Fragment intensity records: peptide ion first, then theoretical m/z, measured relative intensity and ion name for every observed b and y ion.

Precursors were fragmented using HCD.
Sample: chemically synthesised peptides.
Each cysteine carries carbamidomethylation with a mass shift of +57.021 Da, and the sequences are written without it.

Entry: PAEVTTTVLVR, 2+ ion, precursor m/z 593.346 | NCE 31
169.097=59 <b2>
175.119=12 <y1>
274.187=4 <y2>
298.140=83 <b3>
387.271=8 <y3>
397.208=33 <b4>
486.340=8 <y4>
498.256=7 <b5>
587.388=18 <y5>
599.304=2 <b6>
688.435=37 <y6>
789.483=100 <y7>
799.420=1 <b8>
888.551=46 <y8>
1017.594=59 <y9>
1088.631=35 <y10>

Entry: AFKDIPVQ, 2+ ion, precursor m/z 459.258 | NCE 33
147.076=100 <y1>
219.113=6 <b2>
246.145=8 <y2>
336.689=6 <b6++>
343.198=21 <y3>
347.208=4 <b3>
462.235=35 <b4>
575.319=46 <b5>
672.372=7 <b6>
699.404=7 <y6>
771.440=4 <b7>
846.472=3 <y7>

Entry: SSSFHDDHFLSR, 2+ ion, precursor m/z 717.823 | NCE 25
513.741=100 <y8++>
546.231=50 <b5>
587.275=50 <y9++>
630.791=75 <y10++>
659.362=75 <y5>
661.258=25 <b6>
774.389=50 <y6>
776.285=50 <b7>
889.416=75 <y7>
1026.475=75 <y8>

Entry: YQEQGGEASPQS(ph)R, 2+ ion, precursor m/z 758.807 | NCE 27
175.119=10 <y1>
292.129=100 <b2>
421.172=41 <b3>
549.230=20 <b4>
567.229=55 <y4>
606.252=12 <b5>
654.261=43 <y5>
677.275=9 <y12++>
725.298=29 <y6>
792.316=13 <b7>
911.362=13 <y8>
950.385=20 <b9>
968.383=44 <y9>
1225.484=42 <y11>

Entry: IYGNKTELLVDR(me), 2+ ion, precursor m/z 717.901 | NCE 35
189.135=49 <y1>
277.155=15 <b2>
304.162=9 <y2>
334.176=8 <b3>
403.230=12 <y3>
448.219=2 <b4>
494.295=7 <y8++>
516.314=21 <y4>
551.317=2 <y9++>
576.314=1 <b5>
579.828=10 <y10++>
629.398=29 <y5>
661.359=25 <y11++>
677.362=2 <b6>
758.441=48 <y6>
806.404=2 <b7>
859.488=100 <y7>
919.488=4 <b8>
987.583=21 <y8>
1032.572=2 <b9>
1101.626=6 <y9>
1158.648=45 <y10>
1321.711=6 <y11>

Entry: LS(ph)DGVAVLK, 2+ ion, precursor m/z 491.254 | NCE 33
147.113=49 <y1>
260.197=87 <y2>
281.090=12 <b2>
359.265=50 <y3>
430.302=100 <y4>
529.371=15 <y5>
586.392=87 <y6>
701.419=41 <y7>
868.418=23 <y8>

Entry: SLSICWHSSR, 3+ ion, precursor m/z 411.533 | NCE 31
175.119=15 <y1>
201.123=45 <b2>
243.625=9 <y4++>
262.151=9 <y2>
288.155=1 <b3>
336.664=10 <y5++>
349.183=46 <y3>
416.680=73 <y6++>
473.222=18 <y7++>
486.242=76 <y4>
516.738=45 <y8++>
672.321=66 <y5>
832.352=100 <y6>

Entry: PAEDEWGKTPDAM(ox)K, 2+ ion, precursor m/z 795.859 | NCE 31
147.113=23 <y1>
169.097=58 <b2>
294.148=38 <y2>
298.140=61 <b3>
365.185=46 <y3>
413.167=92 <b4>
542.209=73 <b5>
577.265=97 <y5>
678.313=51 <y6>
711.814=33 <y12++>
728.289=18 <b6>
747.332=24 <y13++>
863.429=100 <y8>
913.405=45 <b8>
1014.453=58 <b9>
1049.508=62 <y9>
1178.551=22 <y10>
1226.532=34 <b11>
1293.578=18 <y11>
1297.570=24 <b12>
1422.621=14 <y12>